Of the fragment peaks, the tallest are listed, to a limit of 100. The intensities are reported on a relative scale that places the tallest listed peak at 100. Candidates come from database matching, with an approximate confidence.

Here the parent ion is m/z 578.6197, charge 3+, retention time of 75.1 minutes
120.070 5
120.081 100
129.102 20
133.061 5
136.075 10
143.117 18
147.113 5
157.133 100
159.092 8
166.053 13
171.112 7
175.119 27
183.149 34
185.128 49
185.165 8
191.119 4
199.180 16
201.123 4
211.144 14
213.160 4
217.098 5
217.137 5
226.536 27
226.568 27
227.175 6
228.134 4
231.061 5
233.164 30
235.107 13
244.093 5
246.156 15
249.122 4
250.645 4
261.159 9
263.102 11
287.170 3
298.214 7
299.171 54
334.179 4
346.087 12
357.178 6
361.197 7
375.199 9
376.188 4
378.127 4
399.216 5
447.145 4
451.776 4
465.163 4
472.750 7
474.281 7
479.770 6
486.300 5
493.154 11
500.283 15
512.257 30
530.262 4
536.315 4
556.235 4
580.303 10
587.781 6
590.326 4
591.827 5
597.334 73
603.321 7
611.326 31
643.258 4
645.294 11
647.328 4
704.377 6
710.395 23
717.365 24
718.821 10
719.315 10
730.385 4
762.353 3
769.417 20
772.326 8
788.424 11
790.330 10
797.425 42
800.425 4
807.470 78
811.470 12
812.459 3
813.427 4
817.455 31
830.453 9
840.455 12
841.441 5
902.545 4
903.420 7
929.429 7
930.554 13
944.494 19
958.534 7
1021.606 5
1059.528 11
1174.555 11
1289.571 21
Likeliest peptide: AILFDDDFSVVHEAR, 99%
Chemical formula: C78H116N20O25 | Share of listed intensity explained: 40% | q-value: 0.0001 | Species: Fervidobacterium pennivorans | Precursor neutral mass: 1732.837 Da | Order not fixed by the main ion series: A1-I2
What each peak is:
ion	m/z
y1	175.119
y2	246.156
y3	375.199
y4	512.257
y5	611.326
y6	710.395
y7	797.425
y7++	399.216
y8	944.494
y8++	472.750
y9	1059.528
y9++	530.262
y10	1174.555
y10++	587.781
y11	1289.571
y11++	645.294
y12++	718.821
b2	185.128
b3	298.214
a2	157.133
DDD internal	346.087
LFD internal	376.188
FDD internal	378.127
DDFS internal	465.163
FDDD internal	493.154
Imm-F	120.081

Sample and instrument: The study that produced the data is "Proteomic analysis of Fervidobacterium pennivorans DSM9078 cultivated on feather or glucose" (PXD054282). Source organism: Fervidobacterium pennivorans DSM 9078. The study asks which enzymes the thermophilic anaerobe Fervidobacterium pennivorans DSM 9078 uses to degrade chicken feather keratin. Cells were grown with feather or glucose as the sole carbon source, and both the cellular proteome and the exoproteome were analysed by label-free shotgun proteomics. Experimental condition: strain: DSM 9078; genome: CP003260. Proteins were digested with trypsin. Mass spectrometer used: Orbitrap Exploris 480.